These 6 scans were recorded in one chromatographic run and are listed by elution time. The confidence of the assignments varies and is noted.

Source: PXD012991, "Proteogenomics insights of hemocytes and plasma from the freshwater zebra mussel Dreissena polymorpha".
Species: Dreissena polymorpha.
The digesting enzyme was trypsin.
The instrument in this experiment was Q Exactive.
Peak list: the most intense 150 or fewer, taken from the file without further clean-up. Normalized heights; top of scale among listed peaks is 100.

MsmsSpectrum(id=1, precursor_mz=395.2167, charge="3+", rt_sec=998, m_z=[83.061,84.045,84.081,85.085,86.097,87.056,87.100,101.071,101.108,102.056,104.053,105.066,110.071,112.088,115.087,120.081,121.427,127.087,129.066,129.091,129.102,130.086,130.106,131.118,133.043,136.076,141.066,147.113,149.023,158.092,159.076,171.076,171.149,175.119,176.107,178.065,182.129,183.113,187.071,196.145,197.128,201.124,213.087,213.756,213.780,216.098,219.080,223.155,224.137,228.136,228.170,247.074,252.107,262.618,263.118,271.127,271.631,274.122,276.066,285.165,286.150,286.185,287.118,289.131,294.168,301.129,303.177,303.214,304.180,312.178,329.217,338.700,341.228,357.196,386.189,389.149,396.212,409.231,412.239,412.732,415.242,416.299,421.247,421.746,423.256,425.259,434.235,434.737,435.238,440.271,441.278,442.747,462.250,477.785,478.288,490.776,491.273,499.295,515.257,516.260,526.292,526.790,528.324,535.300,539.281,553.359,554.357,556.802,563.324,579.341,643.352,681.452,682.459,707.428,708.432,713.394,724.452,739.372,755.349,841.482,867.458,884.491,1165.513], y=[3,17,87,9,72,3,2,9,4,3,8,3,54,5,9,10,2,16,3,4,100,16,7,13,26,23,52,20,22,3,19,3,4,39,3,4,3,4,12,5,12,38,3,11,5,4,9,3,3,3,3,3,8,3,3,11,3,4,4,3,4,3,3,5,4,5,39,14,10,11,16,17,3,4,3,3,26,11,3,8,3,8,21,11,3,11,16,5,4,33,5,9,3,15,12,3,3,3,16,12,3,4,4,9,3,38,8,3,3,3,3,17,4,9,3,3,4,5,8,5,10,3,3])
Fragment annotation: y(1) +K = 147.113, y(2) +R = 303.214, y(3) +H = 440.271, y(4) +I = 553.359, y(5) +K = 681.452, y(5)++ = 341.228, y(6) +C[Carbamidomethyl] = 841.482, y(6)++ = 421.247, y(7)++ +L = 477.785, y(8)++ +D = 535.300, y(1)-H2O = 129.102, y(1)-NH3 = 130.086, y(2)-NH3 = 286.185, y(6)-NH3++ = 412.732, y(8)-H2O++ = 526.292, y(8)-NH3++ = 526.790, a(1) = 87.056, internal DLC[Carbamidomethyl] = 389.149, Imm-K-NH3 = 84.081, Imm-L/I = 86.097, Imm-K = 101.108, Imm-H = 110.071, Imm-R-NH3 = 112.088, Imm-C(cam) = 133.043, Imm-K-NH3 iso1 = 85.085, Imm-L/I iso1 = 87.100, y(1)-H2O iso1 = 130.106, y(6)++ iso1 = 421.746, y(3) iso1 = 441.278, y(7)++ iso1 = 478.288, y(4) iso1 = 554.357, y(5) iso1 = 682.459
Candidate peptides: {"[Carbamyl]-ADLC[Carbamidomethyl]KIHRK": "75%", "ADLC[Carbamidomethyl]K[Carbamyl]IHRK": "5%"}
Neutral mass: 1182.628 Da

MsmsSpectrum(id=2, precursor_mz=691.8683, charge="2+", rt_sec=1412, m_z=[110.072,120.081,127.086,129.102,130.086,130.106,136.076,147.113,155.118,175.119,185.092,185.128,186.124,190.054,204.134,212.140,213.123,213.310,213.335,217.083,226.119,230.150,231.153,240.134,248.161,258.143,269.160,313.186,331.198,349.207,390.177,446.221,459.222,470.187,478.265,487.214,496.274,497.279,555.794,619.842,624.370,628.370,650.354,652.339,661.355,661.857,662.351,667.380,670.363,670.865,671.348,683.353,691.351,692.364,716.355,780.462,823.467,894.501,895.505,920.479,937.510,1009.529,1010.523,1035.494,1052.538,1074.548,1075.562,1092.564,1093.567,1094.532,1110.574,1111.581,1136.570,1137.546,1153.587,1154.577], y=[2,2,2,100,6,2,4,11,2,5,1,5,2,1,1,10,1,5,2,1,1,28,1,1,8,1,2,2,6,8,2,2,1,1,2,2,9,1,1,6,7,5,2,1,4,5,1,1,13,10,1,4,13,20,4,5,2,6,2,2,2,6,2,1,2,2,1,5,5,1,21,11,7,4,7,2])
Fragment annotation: y(1) +K = 147.113, y(2) +T = 248.161, y(3) +T = 349.207, y(4) +F = 496.274, y(5) +K[Carbamyl] = 667.380, y(7) +GV = 823.467, y(8) +N = 937.510, y(9) +D = 1052.538, y(10) +T = 1153.587, b(2) +TK = 230.150, b(3) +T = 331.198, b(4) +D = 446.221, b(7) +NGV = 716.355, y(1)-H2O = 129.102, y(1)-NH3 = 130.086, y(4)-H2O = 478.265, y(5)-NH3 = 650.354, y(8)-NH3 = 920.479, b(2)-H2O = 212.140, b(2)-NH3 = 213.123, b(3)-H2O = 313.186, p-NH3++ = 683.353, internal KTDN = 459.222, Imm-F = 120.081, y(1)-H2O iso1 = 130.106, b(2) iso1 = 231.153, y(4) iso1 = 497.279
Candidate peptides: {"TKTDNGVK[Carbamyl]FTTK": "90%"}
Elemental formula: C59H99N17O21
Share of listed intensity explained: 52%
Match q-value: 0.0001
Protein's organism: Dreissena polymorpha
Neutral mass: 1381.722 Da

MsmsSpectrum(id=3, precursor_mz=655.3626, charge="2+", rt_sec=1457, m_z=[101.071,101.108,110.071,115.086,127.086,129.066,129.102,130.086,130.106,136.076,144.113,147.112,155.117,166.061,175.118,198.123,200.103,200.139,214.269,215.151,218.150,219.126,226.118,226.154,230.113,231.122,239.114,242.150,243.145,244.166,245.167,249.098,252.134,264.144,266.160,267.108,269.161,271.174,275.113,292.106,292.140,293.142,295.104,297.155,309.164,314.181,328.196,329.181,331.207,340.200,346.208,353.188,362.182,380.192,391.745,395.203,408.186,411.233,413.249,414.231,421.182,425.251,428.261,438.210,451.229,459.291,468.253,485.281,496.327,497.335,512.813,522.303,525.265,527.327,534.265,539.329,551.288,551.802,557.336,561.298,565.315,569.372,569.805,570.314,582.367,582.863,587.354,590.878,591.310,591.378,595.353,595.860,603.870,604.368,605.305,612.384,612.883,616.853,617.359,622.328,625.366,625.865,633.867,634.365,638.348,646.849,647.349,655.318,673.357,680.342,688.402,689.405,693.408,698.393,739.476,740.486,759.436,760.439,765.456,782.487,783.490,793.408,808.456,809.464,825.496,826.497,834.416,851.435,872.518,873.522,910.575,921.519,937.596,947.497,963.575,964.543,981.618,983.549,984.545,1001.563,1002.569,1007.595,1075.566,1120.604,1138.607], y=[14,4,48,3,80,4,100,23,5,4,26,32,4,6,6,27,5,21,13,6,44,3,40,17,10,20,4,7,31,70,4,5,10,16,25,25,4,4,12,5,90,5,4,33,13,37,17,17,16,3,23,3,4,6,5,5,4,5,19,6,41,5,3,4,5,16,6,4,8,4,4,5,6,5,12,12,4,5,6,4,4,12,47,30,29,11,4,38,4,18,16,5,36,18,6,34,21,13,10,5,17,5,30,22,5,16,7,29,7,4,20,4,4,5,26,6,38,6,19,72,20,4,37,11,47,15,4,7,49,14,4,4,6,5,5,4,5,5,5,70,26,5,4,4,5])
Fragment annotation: y(1) +K = 147.112, y(2) +A = 218.150, y(3) +Q = 346.208, y(4) +I = 459.291, y(5) +Q = 587.354, y(6) +T = 688.402, y(7) +A = 759.436, y(8) +L = 872.518, y(9) +E = 1001.563, y(10) +H = 1138.607, y(10)++ = 569.805, b(2) +K[Carbamyl]H = 309.164, b(3) +E = 438.210, b(4) +L = 551.288, b(5) +A = 622.328, b(7) +TQ = 851.435, y(1)-H2O = 129.102, y(1)-NH3 = 130.086, y(2)-H2O = 200.139, y(3)-H2O = 328.196, y(3)-NH3 = 329.181, y(5)-NH3 = 570.314, y(9)-H2O = 983.549, y(10)-H2O = 1120.604, y(10)-NH3++ = 561.298, b(2)-NH3 = 292.140, b(3)-NH3 = 421.182, b(4)-NH3 = 534.265, b(5)-NH3 = 605.305, b(6)-H2O++ = 353.188, b(7)-NH3 = 834.416, b(8)-NH3 = 947.497, b(9)-NH3 = 1075.566, a(1) = 144.113, p-NH3++ = 646.849, internal HEL-H2O = 362.182, internal HEL = 380.192, internal LATQ = 414.231, internal HELA = 451.229, Imm-Q = 101.071, Imm-K = 101.108, Imm-H = 110.071, y(1)-H2O iso1 = 130.106, b(2)-NH3 iso1 = 293.142, p-NH3++ iso1 = 647.349, y(6) iso1 = 689.405, y(7) iso1 = 760.439, y(8) iso1 = 873.522, y(9)-H2O iso1 = 984.545, y(9) iso1 = 1002.569
Candidate peptides: {"K[Carbamyl]HELATQIQAK": "75%", "[Carbamyl]-KHELATQIQAK": "10%"}
Protein's organism: Dreissena polymorpha
Neutral mass: 1308.711 Da

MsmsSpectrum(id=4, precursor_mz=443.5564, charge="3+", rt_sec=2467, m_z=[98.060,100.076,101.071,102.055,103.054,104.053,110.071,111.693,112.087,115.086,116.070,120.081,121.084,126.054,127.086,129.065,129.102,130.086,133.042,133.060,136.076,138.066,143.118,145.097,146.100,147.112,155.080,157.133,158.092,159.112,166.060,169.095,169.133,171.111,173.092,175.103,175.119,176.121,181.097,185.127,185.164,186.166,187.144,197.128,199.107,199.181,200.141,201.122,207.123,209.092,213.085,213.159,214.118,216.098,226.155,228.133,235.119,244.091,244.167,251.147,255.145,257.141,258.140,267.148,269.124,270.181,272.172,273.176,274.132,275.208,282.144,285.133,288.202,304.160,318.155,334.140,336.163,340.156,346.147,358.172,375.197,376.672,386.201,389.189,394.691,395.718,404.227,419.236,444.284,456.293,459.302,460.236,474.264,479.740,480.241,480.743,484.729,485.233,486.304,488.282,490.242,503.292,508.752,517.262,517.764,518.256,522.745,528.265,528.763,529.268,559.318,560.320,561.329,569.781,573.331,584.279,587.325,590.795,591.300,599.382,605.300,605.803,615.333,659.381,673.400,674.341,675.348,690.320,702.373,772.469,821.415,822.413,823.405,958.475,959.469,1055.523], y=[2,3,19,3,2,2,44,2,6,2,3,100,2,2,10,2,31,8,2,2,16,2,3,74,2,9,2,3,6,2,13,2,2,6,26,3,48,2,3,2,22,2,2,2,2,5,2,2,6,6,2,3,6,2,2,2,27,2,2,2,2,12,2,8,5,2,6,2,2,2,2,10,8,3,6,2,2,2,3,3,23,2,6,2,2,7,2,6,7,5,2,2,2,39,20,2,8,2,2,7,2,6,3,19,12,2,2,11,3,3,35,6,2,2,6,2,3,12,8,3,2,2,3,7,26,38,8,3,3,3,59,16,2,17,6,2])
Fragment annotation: y(1) +R = 175.119, y(2) +E = 304.160, y(3) +A = 375.197, y(4) +L = 488.282, y(5) +A = 559.318, y(6) +D = 674.341, y(7) +F = 821.415, y(8) +H = 958.475, y(8)++ = 479.740, y(9) +P = 1055.523, y(9)++ = 528.265, b(2) +TA = 173.092, y(1)-NH3 = 158.092, y(3)-NH3 = 358.172, y(10)-H2O++ = 569.781, y(11)-H2O++ = 605.300, b(2)-H2O = 155.080, b(5)-H2O = 490.242, b(7)-H2O++ = 376.672, a(2) = 145.097, internal AL-CO = 157.133, internal TP-CO = 171.111, internal TP-H2O = 181.097, internal AL = 185.127, internal TP = 199.107, internal PH-CO = 207.123, internal PH = 235.119, internal HF-CO = 257.141, internal HF = 285.133, internal TPH-H2O = 318.155, internal FDA = 334.140, internal TPH = 336.163, Imm-E = 102.055, Imm-H = 110.071, Imm-R-NH3 = 112.087, Imm-F = 120.081, Imm-F iso1 = 121.084, a(2) iso1 = 146.100, y(1) iso1 = 176.121, y(8)++ iso1 = 480.241, y(8)++ iso2 = 480.743, y(9)++ iso1 = 528.763, y(9)++ iso2 = 529.268, y(5) iso1 = 560.320, y(5) iso2 = 561.329, y(11)-H2O++ iso1 = 605.803, y(6) iso1 = 675.348, y(7) iso1 = 822.413
Candidate peptides: {"TATPHFDALAER": "99%"}
Elemental formula: C58H89N17O19
Share of listed intensity explained: 62%
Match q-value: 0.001
Protein's organism: Dreissena polymorpha
Neutral mass: 1327.647 Da

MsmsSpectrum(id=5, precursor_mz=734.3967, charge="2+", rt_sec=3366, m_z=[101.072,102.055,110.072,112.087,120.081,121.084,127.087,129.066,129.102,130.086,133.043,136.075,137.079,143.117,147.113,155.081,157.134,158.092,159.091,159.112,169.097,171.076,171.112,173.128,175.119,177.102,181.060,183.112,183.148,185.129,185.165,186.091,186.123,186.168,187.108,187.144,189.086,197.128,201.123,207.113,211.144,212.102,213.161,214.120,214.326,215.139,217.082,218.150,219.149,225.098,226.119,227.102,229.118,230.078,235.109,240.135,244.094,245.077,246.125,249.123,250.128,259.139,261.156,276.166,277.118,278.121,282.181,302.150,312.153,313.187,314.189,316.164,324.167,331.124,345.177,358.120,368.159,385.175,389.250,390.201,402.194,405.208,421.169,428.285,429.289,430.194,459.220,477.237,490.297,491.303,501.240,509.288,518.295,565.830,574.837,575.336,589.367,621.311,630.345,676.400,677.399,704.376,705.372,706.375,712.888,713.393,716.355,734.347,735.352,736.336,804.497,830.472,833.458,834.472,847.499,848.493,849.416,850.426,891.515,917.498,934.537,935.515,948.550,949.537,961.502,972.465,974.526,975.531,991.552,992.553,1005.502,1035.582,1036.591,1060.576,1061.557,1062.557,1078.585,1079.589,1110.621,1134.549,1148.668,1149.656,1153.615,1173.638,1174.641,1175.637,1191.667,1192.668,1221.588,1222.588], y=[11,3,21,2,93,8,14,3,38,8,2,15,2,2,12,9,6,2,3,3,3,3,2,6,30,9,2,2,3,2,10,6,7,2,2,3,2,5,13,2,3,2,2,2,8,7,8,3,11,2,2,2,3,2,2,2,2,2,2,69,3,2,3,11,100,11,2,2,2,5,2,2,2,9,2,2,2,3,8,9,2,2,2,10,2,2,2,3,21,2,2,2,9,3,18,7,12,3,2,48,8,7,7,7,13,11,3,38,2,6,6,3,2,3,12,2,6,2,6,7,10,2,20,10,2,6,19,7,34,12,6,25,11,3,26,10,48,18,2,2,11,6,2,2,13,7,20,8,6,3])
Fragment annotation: y(1) +R = 175.119, y(2) +T = 276.166, y(3) +I = 389.250, y(4) +T = 490.297, y(5) +V = 589.367, y(6) +S = 676.400, y(7) +K[Carbamyl] = 847.499, y(8) +S = 934.537, y(9) +G = 991.552, y(10) +S = 1078.585, y(11) +L = 1191.667, b(2) +FE = 277.118, b(3) +L = 390.201, b(4) +S = 477.237, y(1)-NH3 = 158.092, y(2)-NH3 = 259.139, y(7)-NH3 = 830.472, y(8)-NH3 = 917.498, y(9)-NH3 = 974.526, y(10)-H2O = 1060.576, y(10)-NH3 = 1061.557, y(11)-NH3 = 1174.641, b(4)-H2O = 459.220, a(2) = 249.123, internal SV-CO = 159.112, internal SV-H2O = 169.097, internal LS-CO = 173.128, internal LS-H2O = 183.112, internal SV = 187.108, internal TI-CO = 187.144, internal TI-H2O = 197.128, internal LS = 201.123, internal TI = 215.139, internal LSGS = 345.177, Imm-E = 102.055, Imm-R-NH3 = 112.087, Imm-F = 120.081, Imm-F iso1 = 121.084, a(2) iso1 = 250.128, b(2) iso1 = 278.121, y(4) iso1 = 491.303, y(6) iso1 = 677.399, y(9)-NH3 iso1 = 975.531, y(9) iso1 = 992.553, y(10)-NH3 iso1 = 1062.557, y(10) iso1 = 1079.589, y(11)-NH3 iso1 = 1175.637, y(11) iso1 = 1192.668
Candidate peptides: {"FELSGSK[Carbamyl]SVTITR": "90%"}
Elemental formula: C63H106N18O22
Share of listed intensity explained: 56%
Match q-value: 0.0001
Neutral mass: 1466.779 Da

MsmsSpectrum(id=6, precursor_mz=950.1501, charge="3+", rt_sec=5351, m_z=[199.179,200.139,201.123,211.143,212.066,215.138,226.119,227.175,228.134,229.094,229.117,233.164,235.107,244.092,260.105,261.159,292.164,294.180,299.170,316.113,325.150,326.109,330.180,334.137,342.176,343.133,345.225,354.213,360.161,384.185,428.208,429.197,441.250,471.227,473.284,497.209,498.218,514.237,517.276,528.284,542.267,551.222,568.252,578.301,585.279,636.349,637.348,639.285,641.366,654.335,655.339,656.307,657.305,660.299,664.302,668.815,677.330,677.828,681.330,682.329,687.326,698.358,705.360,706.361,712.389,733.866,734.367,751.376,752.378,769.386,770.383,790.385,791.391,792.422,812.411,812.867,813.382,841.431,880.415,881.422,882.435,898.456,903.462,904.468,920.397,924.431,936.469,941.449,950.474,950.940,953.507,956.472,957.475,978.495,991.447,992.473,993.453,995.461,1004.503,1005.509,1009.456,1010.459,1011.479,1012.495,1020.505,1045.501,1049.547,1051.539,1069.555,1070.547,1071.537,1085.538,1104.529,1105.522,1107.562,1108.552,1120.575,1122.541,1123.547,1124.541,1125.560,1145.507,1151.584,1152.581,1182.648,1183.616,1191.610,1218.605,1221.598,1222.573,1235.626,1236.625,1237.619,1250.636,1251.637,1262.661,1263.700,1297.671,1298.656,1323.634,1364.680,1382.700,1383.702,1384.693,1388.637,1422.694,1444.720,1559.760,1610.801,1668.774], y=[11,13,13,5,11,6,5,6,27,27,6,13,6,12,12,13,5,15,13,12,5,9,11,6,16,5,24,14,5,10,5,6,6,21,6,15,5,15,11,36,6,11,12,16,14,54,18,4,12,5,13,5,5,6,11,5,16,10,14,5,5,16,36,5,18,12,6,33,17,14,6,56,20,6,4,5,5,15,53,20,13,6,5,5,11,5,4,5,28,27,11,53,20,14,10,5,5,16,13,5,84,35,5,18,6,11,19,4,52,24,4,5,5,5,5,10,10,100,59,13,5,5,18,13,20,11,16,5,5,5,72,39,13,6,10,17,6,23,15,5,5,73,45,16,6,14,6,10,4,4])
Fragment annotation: y(3) +GLR = 345.225, y(4) +Q = 473.284, y(5) +Y = 636.349, y(6) +D = 751.376, y(7) +E = 880.415, y(8) +E = 1009.456, y(9) +L = 1122.541, y(10) +I = 1235.626, y(11) +F = 1382.700, b(2) +NN = 229.094, b(3) +N = 343.133, b(4) +K[Carbamyl] = 514.237, b(5) +A = 585.279, b(6) +I = 698.358, b(7) +N = 812.411, b(8) +E = 941.449, b(8)++ = 471.227, b(9) +A = 1012.495, b(10) +L = 1125.560, b(12)++ +NN = 677.330, b(13)++ +L = 733.866, b(18)++ = 1049.547, y(8)-H2O = 991.447, y(9)-H2O = 1104.529, y(9)-NH3 = 1105.522, y(10)-NH3 = 1218.605, y(11)-H2O = 1364.680, b(2)-NH3 = 212.066, b(3)-NH3 = 326.109, b(4)-NH3 = 497.209, b(5)-NH3 = 568.252, b(6)-NH3 = 681.330, b(8)-NH3 = 924.431, b(9)-NH3 = 995.461, b(10)-H2O = 1107.562, b(10)-NH3 = 1108.552, b(11)-H2O = 1221.598, b(11)-NH3 = 1222.573, b(12)-NH3++ = 668.815, internal IL-CO = 199.179, internal IN-CO = 200.139, internal IL = 227.175, internal IN = 228.134, internal LF-CO = 233.164, internal NE = 244.092, internal LF = 261.159, internal AIN = 299.170, internal LNN = 342.176, y(5) iso1 = 637.348, b(12)++ iso1 = 677.828, b(6)-NH3 iso1 = 682.329, b(13)++ iso1 = 734.367, y(6) iso1 = 752.378, y(7) iso1 = 881.422, y(8) iso1 = 1010.459, y(9) iso1 = 1123.547, y(9) iso2 = 1124.541, y(10) iso1 = 1236.625, y(10) iso2 = 1237.619, y(11) iso1 = 1383.702
Candidate peptides: {"NNNK[Carbamyl]AINEALNNLFILEEDYQGLR": "90%"}
Elemental formula: C123H194N36O42
Share of listed intensity explained: 54%
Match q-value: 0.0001
Protein's organism: Dreissena polymorpha
Neutral mass: 2847.428 Da